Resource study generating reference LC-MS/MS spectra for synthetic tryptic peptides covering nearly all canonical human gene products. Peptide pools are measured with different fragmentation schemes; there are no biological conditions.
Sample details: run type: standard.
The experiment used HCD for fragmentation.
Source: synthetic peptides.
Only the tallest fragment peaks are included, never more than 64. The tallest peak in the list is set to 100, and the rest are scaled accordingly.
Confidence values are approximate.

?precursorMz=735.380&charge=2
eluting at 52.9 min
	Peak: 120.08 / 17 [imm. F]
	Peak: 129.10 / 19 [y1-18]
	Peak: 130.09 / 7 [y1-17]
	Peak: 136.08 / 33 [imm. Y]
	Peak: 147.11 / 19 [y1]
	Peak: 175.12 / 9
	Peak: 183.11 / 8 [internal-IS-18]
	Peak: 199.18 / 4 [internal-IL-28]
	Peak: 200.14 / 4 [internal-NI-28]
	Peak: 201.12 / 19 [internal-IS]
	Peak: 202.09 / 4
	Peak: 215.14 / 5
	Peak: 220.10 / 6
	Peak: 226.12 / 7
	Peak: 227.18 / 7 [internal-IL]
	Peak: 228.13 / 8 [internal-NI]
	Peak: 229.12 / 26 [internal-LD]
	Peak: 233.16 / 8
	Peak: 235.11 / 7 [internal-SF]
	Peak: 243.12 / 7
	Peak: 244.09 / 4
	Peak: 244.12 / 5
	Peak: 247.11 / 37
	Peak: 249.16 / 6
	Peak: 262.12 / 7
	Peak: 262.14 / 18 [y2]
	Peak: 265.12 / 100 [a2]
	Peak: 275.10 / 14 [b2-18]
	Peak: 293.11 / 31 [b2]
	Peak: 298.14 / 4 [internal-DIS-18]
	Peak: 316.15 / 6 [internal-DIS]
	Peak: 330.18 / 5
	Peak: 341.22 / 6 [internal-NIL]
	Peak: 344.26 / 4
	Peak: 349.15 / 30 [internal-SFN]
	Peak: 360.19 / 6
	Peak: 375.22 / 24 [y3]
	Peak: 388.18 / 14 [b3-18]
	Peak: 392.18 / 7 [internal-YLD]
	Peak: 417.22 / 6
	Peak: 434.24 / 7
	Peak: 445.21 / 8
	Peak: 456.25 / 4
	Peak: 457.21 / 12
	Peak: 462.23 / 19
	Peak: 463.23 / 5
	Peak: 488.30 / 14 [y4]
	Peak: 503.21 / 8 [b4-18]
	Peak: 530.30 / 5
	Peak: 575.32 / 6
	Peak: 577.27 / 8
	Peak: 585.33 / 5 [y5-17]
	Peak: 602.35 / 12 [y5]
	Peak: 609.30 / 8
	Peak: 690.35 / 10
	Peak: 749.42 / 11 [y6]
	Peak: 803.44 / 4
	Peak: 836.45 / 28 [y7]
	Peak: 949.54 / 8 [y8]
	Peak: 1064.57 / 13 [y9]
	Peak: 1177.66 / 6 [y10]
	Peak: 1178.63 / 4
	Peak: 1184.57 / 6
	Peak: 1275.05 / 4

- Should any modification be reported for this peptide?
  No modifications to list.

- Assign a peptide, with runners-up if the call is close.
  EYLDISFNILDK, probability 99%